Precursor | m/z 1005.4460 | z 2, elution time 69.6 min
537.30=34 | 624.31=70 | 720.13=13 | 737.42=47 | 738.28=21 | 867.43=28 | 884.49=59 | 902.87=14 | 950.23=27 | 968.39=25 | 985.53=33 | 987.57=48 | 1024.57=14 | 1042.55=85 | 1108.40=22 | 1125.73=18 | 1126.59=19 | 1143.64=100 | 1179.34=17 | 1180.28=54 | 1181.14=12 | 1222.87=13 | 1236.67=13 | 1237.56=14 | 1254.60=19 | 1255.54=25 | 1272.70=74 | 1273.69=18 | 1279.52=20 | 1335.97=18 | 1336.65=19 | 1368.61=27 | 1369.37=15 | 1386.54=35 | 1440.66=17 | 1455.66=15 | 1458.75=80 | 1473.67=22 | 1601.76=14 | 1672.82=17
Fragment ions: y5 = 537.30, y6 = 624.31, y7 = 737.42, y8 = 884.49, y9 = 985.53, y10 = 1042.55, y11 = 1143.64, y12 = 1272.70, y13 = 1458.75, b6 = 738.28, b8 = 968.39, b12 = 1386.54, b13 = 1473.67, b15 = 1601.76, b16 = 1672.82, y10-H2O = 1024.57, y12-H2O = 1254.60, y13-H2O = 1440.66, b10-H2O = 1108.40, b11-H2O = 1255.54, b12-H2O = 1368.61, b13-H2O = 1455.66, b7 or y8-NH3 = 867.43, y11-NH3 or b10 = 1126.59, y12+i = 1273.69
Interpretation: DGESYWETGTFLSGAAYR
Estimated confidence: very high
Other contenders: none found
Modifications: none; Error: -1.4 ppm; Explained intensity: 74%; Backbone bonds with an ion: 11 of 17; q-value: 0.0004; Order taken from the database: D1-Y5, G14-A15, Y17-R18

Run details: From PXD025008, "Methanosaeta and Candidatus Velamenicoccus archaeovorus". Experimental condition: run type: fraction series; organism: Methanosaeta and Candidatus Velamenicoccus archaeovorus (enrichment culture); material: cells; medium: methanogenic medium with limonene as carbon source; fraction: gel slice 10. Digestion was done with trypsin. Acquisition details: instrument LTQ Orbitrap Velos, fragmentation CID. Low-resolution MS/MS; allow 0.5 m/z on fragment masses.